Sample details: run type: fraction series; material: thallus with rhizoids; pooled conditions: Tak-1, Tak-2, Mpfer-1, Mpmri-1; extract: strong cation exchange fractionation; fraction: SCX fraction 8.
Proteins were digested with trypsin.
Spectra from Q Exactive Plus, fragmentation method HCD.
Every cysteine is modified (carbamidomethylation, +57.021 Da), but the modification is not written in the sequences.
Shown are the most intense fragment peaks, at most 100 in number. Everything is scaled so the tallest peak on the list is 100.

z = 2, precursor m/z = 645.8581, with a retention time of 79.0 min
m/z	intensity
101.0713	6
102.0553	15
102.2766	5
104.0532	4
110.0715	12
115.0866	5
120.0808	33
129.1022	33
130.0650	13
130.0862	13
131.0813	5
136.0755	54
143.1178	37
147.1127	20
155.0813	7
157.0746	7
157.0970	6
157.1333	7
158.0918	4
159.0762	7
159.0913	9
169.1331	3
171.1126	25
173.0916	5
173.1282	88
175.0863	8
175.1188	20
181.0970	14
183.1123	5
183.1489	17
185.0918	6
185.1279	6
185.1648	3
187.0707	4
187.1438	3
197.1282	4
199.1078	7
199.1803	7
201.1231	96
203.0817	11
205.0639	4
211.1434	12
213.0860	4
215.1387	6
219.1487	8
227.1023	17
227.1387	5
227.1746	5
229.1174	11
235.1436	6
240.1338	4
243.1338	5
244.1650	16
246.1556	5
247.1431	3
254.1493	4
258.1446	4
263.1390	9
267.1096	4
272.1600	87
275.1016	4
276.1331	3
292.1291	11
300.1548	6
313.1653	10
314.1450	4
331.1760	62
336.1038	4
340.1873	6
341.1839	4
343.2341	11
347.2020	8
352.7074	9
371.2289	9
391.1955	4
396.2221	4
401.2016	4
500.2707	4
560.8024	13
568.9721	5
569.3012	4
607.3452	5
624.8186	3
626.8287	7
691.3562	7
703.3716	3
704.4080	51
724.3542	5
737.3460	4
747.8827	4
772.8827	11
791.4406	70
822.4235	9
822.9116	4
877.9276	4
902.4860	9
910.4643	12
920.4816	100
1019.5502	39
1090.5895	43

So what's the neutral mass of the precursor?
First m/z − 1.00728, then × 2: 1289.702 Da.

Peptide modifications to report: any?
No, none to report.

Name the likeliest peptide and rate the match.
SLAVESPFLTAR
Probability: 0.99

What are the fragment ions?
175.1188  y1
246.1556  y2
347.2020  y3
704.4080  y6
352.7074  y6++
791.4406  y7
396.2221  y7++
920.4816  y8
1019.5502  y9
1090.5895  y10
201.1231  b2
272.1600  b3
371.2289  b4
500.2707  b5
158.0918  y1-NH3
183.1123  b2-H2O
254.1493  b3-H2O
173.1282  a2
244.1650  a3
343.2341  a4
143.1178  int AV-CO
155.0813  int TA-H2O
157.0970  int SP-CO
157.1333  int LA-CO
171.1126  int AV
173.0916  int TA
185.0918  int SP
185.1279  int LA
187.1438  int LT-CO
197.1282  int LT-H2O
215.1387  int LT
229.1174  int VE
300.1548  int AVE
102.0553  imm(E)
120.0808  imm(F)

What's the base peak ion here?
m/z 920.4816 represents y8, namely the last 8 residues (ESPFLTAR), charge 1+.

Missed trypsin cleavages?
Missed cleavages: none.